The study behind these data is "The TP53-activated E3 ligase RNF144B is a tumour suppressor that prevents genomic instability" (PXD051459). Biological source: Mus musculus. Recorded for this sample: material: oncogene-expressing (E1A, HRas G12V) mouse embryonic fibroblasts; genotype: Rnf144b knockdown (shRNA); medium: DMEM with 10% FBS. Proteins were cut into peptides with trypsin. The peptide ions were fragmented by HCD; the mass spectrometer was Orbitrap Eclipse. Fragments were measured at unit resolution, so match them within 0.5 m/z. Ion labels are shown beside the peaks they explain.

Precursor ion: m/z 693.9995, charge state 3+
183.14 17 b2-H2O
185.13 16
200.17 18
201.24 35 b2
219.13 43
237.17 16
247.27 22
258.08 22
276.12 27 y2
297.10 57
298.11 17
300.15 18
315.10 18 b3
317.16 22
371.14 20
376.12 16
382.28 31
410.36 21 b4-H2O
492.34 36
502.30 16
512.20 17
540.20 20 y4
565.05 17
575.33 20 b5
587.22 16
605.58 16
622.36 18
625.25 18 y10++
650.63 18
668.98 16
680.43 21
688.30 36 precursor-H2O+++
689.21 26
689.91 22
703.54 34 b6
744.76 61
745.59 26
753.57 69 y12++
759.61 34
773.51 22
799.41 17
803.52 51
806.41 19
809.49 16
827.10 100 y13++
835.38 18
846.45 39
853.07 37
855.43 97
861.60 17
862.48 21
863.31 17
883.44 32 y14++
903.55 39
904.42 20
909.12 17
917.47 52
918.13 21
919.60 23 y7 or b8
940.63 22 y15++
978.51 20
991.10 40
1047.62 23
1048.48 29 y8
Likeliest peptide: EANLFQESLEHIETYEK
Match confidence: 99%
Mods: none | Precursor mass error: -1.4 ppm | Intensity explained: 29% | Backbone bonds with an ion: 9 of 16 | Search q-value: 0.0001 | Source protein: N-alpha-acetyltransferase 16, NatA auxiliary subunit (Naa16, Q9DBB4) | Position in protein: 202-218 | Protein's organism: Mus musculus | Measured neutral mass: 2078.977 Da